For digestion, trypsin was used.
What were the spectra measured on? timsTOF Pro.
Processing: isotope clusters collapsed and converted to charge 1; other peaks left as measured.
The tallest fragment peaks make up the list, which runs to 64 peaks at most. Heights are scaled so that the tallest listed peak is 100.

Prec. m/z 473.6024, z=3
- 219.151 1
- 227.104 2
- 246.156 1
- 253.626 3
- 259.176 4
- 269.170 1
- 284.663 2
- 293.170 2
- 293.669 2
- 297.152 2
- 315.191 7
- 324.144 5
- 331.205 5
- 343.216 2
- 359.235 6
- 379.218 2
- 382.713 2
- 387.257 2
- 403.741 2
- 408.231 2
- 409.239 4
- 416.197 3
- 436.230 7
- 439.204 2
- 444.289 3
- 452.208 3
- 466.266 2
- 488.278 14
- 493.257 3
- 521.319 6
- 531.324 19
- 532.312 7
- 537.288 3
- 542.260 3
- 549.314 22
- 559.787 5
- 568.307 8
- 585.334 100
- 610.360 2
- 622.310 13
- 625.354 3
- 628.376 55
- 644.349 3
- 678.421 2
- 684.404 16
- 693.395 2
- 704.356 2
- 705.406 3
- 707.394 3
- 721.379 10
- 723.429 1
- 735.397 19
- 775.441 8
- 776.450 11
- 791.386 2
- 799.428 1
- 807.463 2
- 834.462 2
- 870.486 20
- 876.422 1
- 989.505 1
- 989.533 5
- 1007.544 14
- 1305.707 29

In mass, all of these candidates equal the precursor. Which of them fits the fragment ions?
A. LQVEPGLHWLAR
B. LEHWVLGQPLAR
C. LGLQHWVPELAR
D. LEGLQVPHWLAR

Candidate C: LGLQHWVPELAR.

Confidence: 0.99
Explained peaks:
- y5, 585.334
- y11, 1305.707
- b5, 549.314
- y7, 870.486
- b6, 735.397
- y6, 684.404
- y8, 1007.544
- y4, 488.278
- y9^2+, 568.307
- int GLQH, 436.230
- a5, 521.319
- y3, 359.235
- y9-NH3^2+, 559.787
- int HW, 324.144
- y8-H2O, 989.533
- a6, 707.394
- y11-H2O^2+, 644.349
- b7, 834.462
- b8^2+, 466.266
- y5-NH3^2+, 284.663
- int PE, 227.104
- y5^2+, 293.170
- y2, 246.156